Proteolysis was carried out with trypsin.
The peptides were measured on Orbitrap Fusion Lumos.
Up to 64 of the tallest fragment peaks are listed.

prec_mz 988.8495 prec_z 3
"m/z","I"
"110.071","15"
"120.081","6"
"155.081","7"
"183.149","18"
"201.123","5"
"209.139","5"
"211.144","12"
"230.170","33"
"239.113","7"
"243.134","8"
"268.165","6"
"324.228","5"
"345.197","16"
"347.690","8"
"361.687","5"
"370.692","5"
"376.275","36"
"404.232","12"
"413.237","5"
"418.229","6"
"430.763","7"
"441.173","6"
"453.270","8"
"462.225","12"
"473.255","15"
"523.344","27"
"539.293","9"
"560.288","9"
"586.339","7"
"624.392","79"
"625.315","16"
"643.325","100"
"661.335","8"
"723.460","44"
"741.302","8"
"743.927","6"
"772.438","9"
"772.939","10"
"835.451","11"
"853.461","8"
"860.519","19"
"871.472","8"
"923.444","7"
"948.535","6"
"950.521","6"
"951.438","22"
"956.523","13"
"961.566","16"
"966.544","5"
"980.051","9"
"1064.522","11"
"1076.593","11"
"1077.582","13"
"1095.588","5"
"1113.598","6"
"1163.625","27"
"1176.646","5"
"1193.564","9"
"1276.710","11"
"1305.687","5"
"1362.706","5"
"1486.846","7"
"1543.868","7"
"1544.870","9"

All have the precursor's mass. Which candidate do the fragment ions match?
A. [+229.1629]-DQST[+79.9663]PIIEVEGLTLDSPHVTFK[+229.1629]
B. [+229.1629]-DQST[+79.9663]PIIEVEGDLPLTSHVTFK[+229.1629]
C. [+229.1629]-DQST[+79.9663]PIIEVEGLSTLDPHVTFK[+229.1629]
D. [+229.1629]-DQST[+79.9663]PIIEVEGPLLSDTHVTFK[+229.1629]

Option D. b and y ions that find a matching peak: 17 for A, 17 for B, 17 for C and 21 for D.

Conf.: 98%
Marked peaks:
- 376.275: y(1) +K[+229.1629]
- 523.344: y(2) +F
- 624.392: y(3) +T
- 723.460: y(4) +V
- 860.519: y(5) +H
- 430.763: y(5)++
- 961.566: y(6) +T
- 1076.593: y(7) +D
- 1163.625: y(8) +S
- 1276.710: y(9) +L
- 1486.846: y(11) +PL
- 743.927: y(11)++
- 1543.868: y(12) +G
- 772.438: y(12)++
- 345.197: b(1) +[+229.1629]-D
- 473.255: b(2) +Q
- 560.288: b(3) +S
- 741.302: b(4) +T[+79.9663]
- 951.438: b(6) +PI
- 1064.522: b(7) +I
- 1193.564: b(8) +E
- 643.325: b(4)-H3PO4
- 853.461: b(6)-H3PO4
- 966.544: b(7)-H3PO4
- 1095.588: b(8)-H3PO4
- 923.444: a(6)
- 155.081: internal GP
- 183.149: internal PI-CO
- 201.123: internal LS
- 211.144: internal PI
- 239.113: internal TH
- 243.134: internal IE
- 268.165: internal GPL
- 324.228: internal PII
- 441.173: internal SDTH
- 453.270: internal PIIE
- 110.071: imm H
- 120.081: imm F
- 230.170: intact tag
- 772.939: y(12)++ isotope
- 1544.870: y(12) isotope